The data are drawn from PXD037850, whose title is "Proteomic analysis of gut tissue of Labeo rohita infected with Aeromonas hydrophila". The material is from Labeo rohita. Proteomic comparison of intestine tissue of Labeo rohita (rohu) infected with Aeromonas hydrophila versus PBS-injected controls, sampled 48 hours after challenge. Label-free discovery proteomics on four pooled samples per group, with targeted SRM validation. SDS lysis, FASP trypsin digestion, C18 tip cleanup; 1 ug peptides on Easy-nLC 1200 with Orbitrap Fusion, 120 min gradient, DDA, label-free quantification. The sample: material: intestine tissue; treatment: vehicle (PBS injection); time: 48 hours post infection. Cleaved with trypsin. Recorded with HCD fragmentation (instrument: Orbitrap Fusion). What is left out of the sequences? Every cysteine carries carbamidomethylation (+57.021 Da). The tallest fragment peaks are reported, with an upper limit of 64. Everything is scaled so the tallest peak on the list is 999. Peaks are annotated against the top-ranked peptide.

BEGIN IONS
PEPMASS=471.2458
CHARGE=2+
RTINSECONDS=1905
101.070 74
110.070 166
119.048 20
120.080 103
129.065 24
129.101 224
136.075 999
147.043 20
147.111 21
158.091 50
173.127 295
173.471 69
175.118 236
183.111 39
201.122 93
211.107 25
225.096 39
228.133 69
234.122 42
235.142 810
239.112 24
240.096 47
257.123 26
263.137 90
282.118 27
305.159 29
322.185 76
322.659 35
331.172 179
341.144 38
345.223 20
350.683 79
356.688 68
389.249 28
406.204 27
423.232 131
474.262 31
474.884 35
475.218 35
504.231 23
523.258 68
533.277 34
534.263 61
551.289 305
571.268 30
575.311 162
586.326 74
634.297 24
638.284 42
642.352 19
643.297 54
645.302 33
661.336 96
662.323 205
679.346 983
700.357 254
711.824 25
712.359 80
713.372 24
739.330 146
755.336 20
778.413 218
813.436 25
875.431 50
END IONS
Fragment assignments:
175.118 → y1
322.185 → y2
423.232 → y3
551.289 → y4
679.346 → y5
778.413 → y6
263.137 → b2
158.091 → y1-17
305.159 → y2-17
406.204 → y3-17
533.277 → y4-18
534.263 → y4-17
661.336 → y5-18
662.323 → y5-17
331.172 → y5-18(2+)
235.142 → a2
228.133 → VQ internal
257.123 → QQ internal
101.070 → imm Q
120.080 → imm F
136.075 → imm Y
What it could be:
* YVQQTFR | 0.99
Modified residues: none
Calculated mass: 940.4767 Da
Precursor mass error: +0.4 ppm
Intensity explained: 64%
Cleavages seen: 6 of 6
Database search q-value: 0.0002
Protein match: Rho GDP-dissociation inhibitor 1 (ROHU_012273, A0A498LI33)
Residues: 176-182
Protein's organism: Labeo rohita
Precursor neutral mass: 940.477 Da
Residues the ladder does not order: none